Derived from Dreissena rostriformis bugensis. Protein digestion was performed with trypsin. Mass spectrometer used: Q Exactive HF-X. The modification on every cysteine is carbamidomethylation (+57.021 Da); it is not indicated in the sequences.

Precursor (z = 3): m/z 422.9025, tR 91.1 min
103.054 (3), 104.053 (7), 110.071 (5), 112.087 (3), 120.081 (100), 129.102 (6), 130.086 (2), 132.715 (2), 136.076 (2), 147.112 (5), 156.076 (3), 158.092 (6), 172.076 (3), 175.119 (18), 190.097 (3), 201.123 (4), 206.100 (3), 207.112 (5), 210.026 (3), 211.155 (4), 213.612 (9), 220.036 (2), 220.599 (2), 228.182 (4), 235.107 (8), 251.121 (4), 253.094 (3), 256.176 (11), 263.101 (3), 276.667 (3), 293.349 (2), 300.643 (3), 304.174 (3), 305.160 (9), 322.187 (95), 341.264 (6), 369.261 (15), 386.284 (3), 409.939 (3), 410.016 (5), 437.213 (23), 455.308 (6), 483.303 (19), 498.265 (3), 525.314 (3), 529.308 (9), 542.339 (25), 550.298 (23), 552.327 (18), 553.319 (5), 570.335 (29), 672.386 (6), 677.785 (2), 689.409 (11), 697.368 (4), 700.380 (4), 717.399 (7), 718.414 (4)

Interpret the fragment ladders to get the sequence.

Precursor record: m/z 422.9025 | charge 3+ | neutral mass 1265.686 Da.

y ions read from the C-terminal end; the starting point is water plus a proton (19.018):
y1 175.119: +156.101 = R
y2 322.187: +147.068 = F
y3 437.213: +115.026 = D
y4 550.298: +113.085 = L/I
y5 697.368: +147.070 = F
Gap from the last y ion to MH+: 569.32 = a stretch of undetermined residues

b series from the N-terminal end, starting value H+ (1.007):
b2 256.176: +255.169 = tentatively R + V, order unknown
b3 369.261: +113.085 = L/I
b4 483.303: +114.042 = N
b5 570.335: +87.032 = S
b6 717.399: +147.064 = F

Partial sequence: <255.169>LNSFLDFR. Any L could be I.

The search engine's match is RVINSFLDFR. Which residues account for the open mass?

255.169: RV, 255.170 by calculation
The peptide's calculated mass is 1265.688 Da.

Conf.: very high
Ions assigned: 175.12 (y1); 322.19 (y2); 437.21 (y3); 550.30 (y4); 697.37 (y5); 256.18 (b2); 369.26 (b3); 483.30 (b4); 570.34 (b5); 717.40 (b6); 158.09 (y1-NH3); 305.16 (y2-NH3); 120.08 (b2-NH3 2+); 552.33 (b5-H2O); 276.67 (b5-H2O 2+); 700.38 (b6-NH3); 228.18 (a2); 341.26 (a3); 455.31 (a4); 542.34 (a5); 689.41 (a6); 207.11 (int(SF-CO)); 235.11 (int(SF)); 263.10 (int(DF)); 112.09 (immonium R-NH3)